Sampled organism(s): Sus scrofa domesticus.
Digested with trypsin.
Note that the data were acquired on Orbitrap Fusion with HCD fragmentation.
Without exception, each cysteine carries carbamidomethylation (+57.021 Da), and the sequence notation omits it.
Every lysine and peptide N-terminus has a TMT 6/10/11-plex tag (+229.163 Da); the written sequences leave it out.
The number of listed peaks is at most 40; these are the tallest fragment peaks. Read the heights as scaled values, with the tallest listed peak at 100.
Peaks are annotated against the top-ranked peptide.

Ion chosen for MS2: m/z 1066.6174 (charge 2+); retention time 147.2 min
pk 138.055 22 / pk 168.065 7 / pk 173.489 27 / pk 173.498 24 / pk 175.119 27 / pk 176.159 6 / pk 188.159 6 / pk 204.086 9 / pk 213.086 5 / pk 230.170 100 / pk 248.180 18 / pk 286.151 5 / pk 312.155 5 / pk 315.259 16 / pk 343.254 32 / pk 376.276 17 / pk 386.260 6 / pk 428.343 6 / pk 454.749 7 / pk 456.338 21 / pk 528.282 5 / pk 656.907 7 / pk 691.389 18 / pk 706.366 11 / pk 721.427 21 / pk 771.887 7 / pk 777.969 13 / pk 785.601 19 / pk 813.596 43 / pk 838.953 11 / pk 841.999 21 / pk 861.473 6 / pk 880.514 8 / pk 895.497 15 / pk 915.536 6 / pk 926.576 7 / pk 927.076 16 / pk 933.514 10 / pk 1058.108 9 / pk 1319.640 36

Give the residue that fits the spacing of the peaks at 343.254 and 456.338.
A difference of 113.084 is observed; it matches leucine or isoleucine (L/I), residue mass 113.084.

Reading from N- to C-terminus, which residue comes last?
Residue: arginine (R).

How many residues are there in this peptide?
13 residues in total.

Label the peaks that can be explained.
175.119 [y1], 691.389 [y5], 933.514 [y7], 1319.640 [y10], 838.953 [y11²⁺], 895.497 [y12²⁺], 343.254 [b1], 456.338 [b2], 813.596 [b3], 656.907 [b7²⁺], 721.427 [b8²⁺], 777.969 [b9²⁺], 841.999 [b10²⁺], 915.536 [b11²⁺], 286.151 [y2-NH3], 315.259 [a1], 428.343 [a2], 785.601 [a3], 1058.108 [parent-NH3²⁺], 230.170 [tag ion]

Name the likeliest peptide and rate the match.
1. LLKPCELELQFQR (prob. 99%)

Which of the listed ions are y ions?
y1, y5, y7, y10, y11 and y12.

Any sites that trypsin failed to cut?
Zero.

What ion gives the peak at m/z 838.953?
m/z 838.953 corresponds to y11²⁺, i.e. the last 11 residues (KPCELELQFQR), charge 2+.

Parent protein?
Carnitine O-palmitoyltransferase 1, muscle isoform (CPT1B, Q8HY46), residues 354 to 366 (not unique: other genes encoding it, 2).